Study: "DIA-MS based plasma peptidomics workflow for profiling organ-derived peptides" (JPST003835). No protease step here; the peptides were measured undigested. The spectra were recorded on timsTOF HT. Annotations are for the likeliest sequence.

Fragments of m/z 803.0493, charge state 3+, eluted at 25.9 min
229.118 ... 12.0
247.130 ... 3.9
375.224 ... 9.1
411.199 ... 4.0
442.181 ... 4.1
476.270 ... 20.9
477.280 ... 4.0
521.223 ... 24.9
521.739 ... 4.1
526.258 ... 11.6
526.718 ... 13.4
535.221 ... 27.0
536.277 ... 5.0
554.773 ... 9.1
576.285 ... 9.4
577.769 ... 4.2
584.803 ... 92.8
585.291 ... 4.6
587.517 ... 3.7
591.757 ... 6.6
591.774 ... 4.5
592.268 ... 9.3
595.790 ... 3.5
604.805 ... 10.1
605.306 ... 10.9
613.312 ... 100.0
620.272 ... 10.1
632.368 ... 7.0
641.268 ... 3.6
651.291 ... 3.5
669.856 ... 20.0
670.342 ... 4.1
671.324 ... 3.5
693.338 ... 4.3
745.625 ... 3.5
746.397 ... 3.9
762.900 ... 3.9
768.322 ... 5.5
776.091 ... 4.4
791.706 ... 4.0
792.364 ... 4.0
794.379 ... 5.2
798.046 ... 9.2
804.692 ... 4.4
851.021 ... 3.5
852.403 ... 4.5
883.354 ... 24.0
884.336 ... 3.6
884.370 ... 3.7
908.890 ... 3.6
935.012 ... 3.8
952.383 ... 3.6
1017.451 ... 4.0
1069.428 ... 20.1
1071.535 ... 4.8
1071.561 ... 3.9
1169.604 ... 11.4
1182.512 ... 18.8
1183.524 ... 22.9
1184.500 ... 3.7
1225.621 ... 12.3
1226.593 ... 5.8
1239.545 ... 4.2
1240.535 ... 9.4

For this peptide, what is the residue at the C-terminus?
Valine, symbol V.

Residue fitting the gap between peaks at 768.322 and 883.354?
Measured gap 115.032 versus residue mass 115.027: a match to aspartate (D).

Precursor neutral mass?
The value is 2406.126 Da, the product of (m/z − 1.00728) and 3.

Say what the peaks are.
247.13	y2 +EV
375.22	y3 +K
476.27	y4 +T
632.37	y6 +GV
746.40	y7 +N
1071.54	y10 +PNN
536.28	y10^2+
584.80	y11^2+ +P
1225.62	y12 +G
613.31	y12^2+
669.86	y13^2+ +I
762.90	y14^2+ +W
411.20	b4
768.32	b7 +DQN
883.35	b8 +D
442.18	b8^2+
1069.43	b9 +W
535.22	b9^2+
1182.51	b10 +I
591.76	b10^2+
1239.55	b11 +G
620.27	b11^2+
229.12	y2-H2O
576.29	y11-NH3^2+
604.81	y12-NH3^2+
605.31	y12-NH3^2+ iso1
1183.52	b10 iso1

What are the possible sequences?
[-17.0265]-QNGKDQNDWIGPPNNNGVTKEV
ID confidence: 0.99

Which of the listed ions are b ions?
b4, b7, b8, b9, b10 and b11.

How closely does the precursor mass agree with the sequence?
A theoretical m/z of 803.0473 puts the error at +2.5 ppm.

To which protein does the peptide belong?
Pancreatic alpha-amylase 2a5 (Amy2a5, P00688), residues 361 to 382; it is shared, with other genes numbering 3.